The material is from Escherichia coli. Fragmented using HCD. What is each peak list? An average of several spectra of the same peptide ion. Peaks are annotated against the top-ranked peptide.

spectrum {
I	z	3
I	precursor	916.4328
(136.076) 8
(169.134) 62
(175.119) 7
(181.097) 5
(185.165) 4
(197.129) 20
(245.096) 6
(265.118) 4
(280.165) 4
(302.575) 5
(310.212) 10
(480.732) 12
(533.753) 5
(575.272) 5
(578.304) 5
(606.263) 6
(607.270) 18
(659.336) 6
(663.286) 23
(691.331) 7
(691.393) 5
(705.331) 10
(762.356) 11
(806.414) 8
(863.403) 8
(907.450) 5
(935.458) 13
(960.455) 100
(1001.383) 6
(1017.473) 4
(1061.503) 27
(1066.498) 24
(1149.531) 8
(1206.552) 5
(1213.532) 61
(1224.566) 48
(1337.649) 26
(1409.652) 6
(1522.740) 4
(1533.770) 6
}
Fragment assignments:
175.119 → y1 +R
606.263 → y5
663.286 → y6 +G
762.356 → y7 +V
863.403 → y8 +T
960.455 → y9 +P
480.732 → y9++
1061.503 → y10 +T
1224.566 → y11 +Y
1337.649 → y12 +I
1533.770 → y14 +PV
1206.552 → y11-H2O
185.165 → a2
169.134 → internal PV-CO
197.129 → internal PV
265.118 → internal YT
310.212 → internal PVI
136.076 → immonium Y
ID: LVNN[+0.9840]HLDEM[+15.9949]MPVIYTPTVGAAC[+57.0215]ER
Estimated probability: 30%
Runners-up: LVN[+0.9840]NHLDEM[+15.9949]MPVIYTPTVGAAC[+57.0215]ER, 30%; LVN[+0.9840]NHLDEMM[+15.9949]PVIYTPTVGAAC[+57.0215]ER, 30%
From protein: NAD-dependent malic enzyme (maeA, P26616) | Location: 91-114 | Organism: Escherichia coli